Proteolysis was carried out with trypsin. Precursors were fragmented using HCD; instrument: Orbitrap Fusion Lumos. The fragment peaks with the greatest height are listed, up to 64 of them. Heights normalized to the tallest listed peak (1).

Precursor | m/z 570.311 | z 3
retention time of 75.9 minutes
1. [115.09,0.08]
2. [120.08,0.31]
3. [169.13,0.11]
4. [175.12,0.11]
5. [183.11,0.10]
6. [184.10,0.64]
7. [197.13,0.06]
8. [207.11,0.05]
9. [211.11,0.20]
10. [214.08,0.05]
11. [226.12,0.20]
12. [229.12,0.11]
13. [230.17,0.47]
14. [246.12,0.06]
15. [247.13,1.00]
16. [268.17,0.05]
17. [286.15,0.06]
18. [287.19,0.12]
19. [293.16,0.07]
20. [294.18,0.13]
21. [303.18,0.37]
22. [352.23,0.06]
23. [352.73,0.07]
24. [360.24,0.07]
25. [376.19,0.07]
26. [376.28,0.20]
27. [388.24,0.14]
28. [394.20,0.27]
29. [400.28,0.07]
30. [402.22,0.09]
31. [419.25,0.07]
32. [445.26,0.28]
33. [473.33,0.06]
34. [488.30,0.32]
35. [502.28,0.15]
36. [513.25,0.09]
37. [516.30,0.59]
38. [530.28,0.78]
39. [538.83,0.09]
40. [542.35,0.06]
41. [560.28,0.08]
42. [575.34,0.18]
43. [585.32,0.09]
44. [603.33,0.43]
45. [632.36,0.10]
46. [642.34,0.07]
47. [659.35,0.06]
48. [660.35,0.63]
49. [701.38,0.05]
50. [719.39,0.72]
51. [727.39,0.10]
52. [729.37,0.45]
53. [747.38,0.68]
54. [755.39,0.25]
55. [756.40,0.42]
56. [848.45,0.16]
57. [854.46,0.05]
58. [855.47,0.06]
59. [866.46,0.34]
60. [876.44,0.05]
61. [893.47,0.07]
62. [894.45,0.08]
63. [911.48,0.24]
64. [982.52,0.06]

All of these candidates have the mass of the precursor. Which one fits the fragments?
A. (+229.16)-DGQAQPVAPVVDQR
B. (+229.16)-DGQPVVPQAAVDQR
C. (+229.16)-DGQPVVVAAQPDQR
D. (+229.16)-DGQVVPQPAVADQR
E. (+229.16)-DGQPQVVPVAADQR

The answer is E. b and y ions matched: 5 for A, 5 for B, 4 for C, 6 for D and 10 for E.

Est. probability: 0.99
What each peak is: y1 (175.12); tag ion (230.17); y2-NH3 (286.15); y2 (303.18); b2 (402.22); a3 (502.28); b3-NH3 (513.25); b3 (530.28); y5 (560.28); y6 (659.35); a5 (727.39); b5 (755.39); y7 (756.40); b6 (854.46); y8 (855.47)